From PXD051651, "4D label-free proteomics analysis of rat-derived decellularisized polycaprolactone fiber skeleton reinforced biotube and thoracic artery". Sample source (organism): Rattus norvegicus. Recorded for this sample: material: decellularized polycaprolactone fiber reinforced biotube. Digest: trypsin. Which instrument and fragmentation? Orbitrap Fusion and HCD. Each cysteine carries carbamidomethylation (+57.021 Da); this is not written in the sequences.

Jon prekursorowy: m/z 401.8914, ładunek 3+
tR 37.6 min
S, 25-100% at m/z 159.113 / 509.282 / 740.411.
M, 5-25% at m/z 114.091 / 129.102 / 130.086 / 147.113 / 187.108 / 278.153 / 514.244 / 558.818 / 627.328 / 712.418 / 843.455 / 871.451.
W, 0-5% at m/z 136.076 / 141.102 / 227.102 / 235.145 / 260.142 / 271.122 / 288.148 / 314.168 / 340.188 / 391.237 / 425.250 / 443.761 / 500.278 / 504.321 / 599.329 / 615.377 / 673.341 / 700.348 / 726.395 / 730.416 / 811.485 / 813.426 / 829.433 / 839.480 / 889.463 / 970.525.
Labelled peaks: 129.102 -> y1-H2O, 130.086 -> y1-NH3, 147.113 -> y1, 159.113 -> a2, 187.108 -> b2, 227.102 -> PE internal, 260.142 -> y2-H2O, 278.153 -> y2, 288.148 -> MR internal, 340.188 -> PEL internal, 391.237 -> y3, 443.761 -> y7++, 500.278 -> y8-H2O++, 504.321 -> y4, 509.282 -> y8++, 514.244 -> MRPE internal, 558.818 -> y9++, 700.348 -> b6, 730.416 -> y6, 813.426 -> b7
Leading candidate: SVMRPELIMK
P(correct): 99%
Other possibilities: none
Calculated mass: 1202.6515 Da; Precursor mass error: +0.7 ppm; Intensity explained: 71%; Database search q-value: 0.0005; From protein: V-type proton ATPase 16 kDa proteolipid subunit c (Atp6v0c, P63081); Position in protein: 45-54; Precursor neutral mass: 1202.652 Da; Order not shown by the fragments: P5-E6